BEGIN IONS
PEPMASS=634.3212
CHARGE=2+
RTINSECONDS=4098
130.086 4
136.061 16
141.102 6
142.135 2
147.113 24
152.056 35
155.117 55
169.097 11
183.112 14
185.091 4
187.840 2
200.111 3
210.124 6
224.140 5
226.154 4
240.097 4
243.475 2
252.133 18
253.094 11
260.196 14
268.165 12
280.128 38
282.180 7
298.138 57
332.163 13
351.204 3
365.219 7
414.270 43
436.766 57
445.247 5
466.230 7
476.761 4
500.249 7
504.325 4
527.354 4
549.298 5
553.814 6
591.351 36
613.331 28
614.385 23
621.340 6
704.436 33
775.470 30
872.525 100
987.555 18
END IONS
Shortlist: {"S(ph)IDPALSMLIK": 0.99}
PTMs: phosphorylation on S1
Calculated monoisotopic mass: 1266.6295 Da
Explained intensity: 58%
Bonds covered: 8 of 10
Species: Homo sapiens
Identified fragments: 130.086 y_1-NH3, 141.102 PA-CO internal, 147.113 y_1, 169.097 PA internal, 183.112 b_2-H3PO4, 253.094 a_2, 260.196 y_2, 282.180 PAL internal, 298.138 b_3-H3PO4, 332.163 LSM internal, 436.766 y_8^2+, 445.247 LSML internal, 466.230 b_5-H3PO4, 500.249 PALSM internal, 504.325 y_4, 591.351 y_5, 704.436 y_6, 775.470 y_7, 872.525 y_8, 987.555 y_9

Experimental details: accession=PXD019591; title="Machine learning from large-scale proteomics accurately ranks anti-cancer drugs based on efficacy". Sample organism: Homo sapiens. Recorded for this sample: material: cancer cell line. enzyme=trypsin. Spectra from Q Exactive Plus.